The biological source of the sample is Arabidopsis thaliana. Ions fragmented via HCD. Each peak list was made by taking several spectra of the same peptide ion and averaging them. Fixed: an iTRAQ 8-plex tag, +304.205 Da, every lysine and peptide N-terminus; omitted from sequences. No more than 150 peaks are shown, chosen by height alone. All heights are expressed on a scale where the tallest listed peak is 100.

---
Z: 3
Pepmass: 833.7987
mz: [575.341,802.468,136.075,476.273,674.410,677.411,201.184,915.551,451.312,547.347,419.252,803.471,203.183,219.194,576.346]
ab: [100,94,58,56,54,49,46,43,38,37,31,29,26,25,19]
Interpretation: NGVVQLIYNNQFQPEK
Conf.: near certain
Mods: only the fixed ones | Molecular formula: C99[13C]14H179N29[15N]2O32 | Share of listed intensity explained: 86% | Bonds covered: 8 of 15 | Protein match: Peroxiredoxin Q, chloroplastic (PRXQ, Q9LU86) | Protein positions: 189-204
What each peak is: 136.075: imm(Y), 419.252: b1, 451.312: y1, 476.273: b2, 547.347: a3, 575.341: b3, 576.346: b3 13C, 674.410: b4, 677.411: y3, 802.468: b5, 803.471: b5 13C, 915.551: b6